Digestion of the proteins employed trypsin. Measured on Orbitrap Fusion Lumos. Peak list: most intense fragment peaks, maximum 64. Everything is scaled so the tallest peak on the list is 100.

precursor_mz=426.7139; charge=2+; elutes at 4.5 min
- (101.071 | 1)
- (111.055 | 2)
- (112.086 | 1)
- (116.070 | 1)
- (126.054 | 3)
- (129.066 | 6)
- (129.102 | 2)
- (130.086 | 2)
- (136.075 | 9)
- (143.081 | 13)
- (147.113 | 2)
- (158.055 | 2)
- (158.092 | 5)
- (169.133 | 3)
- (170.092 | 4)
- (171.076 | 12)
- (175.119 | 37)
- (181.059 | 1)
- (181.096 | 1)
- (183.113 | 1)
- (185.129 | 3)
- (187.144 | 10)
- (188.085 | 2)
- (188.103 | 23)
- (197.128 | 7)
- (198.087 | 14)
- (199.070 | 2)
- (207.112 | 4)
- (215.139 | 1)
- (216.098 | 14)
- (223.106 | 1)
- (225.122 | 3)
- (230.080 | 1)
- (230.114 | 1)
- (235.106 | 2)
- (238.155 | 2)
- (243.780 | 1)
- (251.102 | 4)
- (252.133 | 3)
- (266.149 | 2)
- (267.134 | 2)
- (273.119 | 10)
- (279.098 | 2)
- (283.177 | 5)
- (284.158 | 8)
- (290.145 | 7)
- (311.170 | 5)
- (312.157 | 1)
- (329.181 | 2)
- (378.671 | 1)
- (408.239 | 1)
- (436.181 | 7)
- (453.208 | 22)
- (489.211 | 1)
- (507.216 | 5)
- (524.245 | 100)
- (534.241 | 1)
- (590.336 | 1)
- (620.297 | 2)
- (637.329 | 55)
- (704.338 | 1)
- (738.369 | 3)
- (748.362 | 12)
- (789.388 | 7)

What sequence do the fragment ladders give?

The precursor appears at m/z 426.7139 with charge 2+; its neutral mass is 851.413 Da.

y series, C-terminal residue first, counted from water plus a proton (19.018):
y1 175.119: +156.101 = R
y2 290.145: +115.026 = D
y3 453.208: +163.063 = Y
y4 524.245: +71.037 = A
y5 637.329: +113.084 = L/I
Last y -> MH+ (whole peptide): 215.09 = a gap that fits N + T, or Q + S (order open)

We read the b series from the N-terminus, starting from a proton (1.007):
b2 216.098: +215.091 = a gap that fits N + T, or Q + S (order open)
b3 329.181: +113.083 = L/I

Combined: <215.091>LAYDR. These steps give only the mass of each gap. Mass does not tell L from I, so L stands for either.

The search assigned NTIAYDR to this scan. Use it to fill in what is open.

215.091: NT, 215.091 by calculation
The whole peptide comes to 851.414 Da, against 851.413 measured.

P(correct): 0.99
Matched peaks: y1+ +R at 175.119 | y2+ +D at 290.145 | y3+ +Y at 453.208 | y4+ +A at 524.245 | y5+ +I at 637.329 | b2+ +NT at 216.098 | b3+ +I at 329.181 | y1-NH3+ at 158.092 | y2-NH3+ at 273.119 | y3-NH3+ at 436.181 | y4-NH3+ at 507.216 | y5-NH3+ at 620.297 | b2-H2O+ at 198.087 | b2-NH3+ at 199.070 | b3-H2O+ at 311.170 | b3-NH3+ at 312.157 | a2+ at 188.103 | internal IA at 185.129 | internal TI-CO at 187.144 | internal TI-H2O at 197.128 | internal AY-CO at 207.112 | internal TI at 215.139 | internal AY at 235.106 | internal YD-CO at 251.102 | internal YD at 279.098 | immonium R-NH3 at 112.086 | immonium Y at 136.075